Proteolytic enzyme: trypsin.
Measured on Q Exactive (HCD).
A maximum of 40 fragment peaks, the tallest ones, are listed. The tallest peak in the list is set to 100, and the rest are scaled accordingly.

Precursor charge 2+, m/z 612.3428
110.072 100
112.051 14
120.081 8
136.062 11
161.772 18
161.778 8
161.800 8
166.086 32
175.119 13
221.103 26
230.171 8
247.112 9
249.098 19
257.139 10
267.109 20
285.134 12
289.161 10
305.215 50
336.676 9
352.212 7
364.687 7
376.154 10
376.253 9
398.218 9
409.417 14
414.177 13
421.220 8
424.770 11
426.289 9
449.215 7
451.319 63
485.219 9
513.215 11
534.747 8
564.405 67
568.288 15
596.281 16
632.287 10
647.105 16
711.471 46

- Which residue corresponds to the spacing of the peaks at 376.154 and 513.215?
  They sit 137.061 apart, and that matches histidine (H) (residue mass 137.059).

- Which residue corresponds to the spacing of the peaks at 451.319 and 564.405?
  The match is leucine or isoleucine (L/I): gap 113.086, residue mass 113.084.

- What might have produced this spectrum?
  VM[Oxidation]EHFIK[TMTpro]
Match probability: 0.99
Not ruled out: none

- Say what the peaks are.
  - 451.319: y1
- 564.405: y2
- 711.471: y3
- 424.770: y4++
- 247.112: b2
- 376.154: b3
- 513.215: b4
- 449.215: b4-CH4SO
- 596.281: b5-CH4SO
- 485.219: a4
- 249.098: internal EH-H2O
- 257.139: internal HF-CO
- 267.109: internal EH
- 285.134: internal HF
- 398.218: internal HFI
- 414.177: internal EHF
- 110.072: imm. H
- 120.081: imm. F
- 305.215: intact tag

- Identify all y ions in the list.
  y1, y2, y3 and y4.

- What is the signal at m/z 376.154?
  m/z 376.154: b3, the first 3 residues (VME), charge 1+.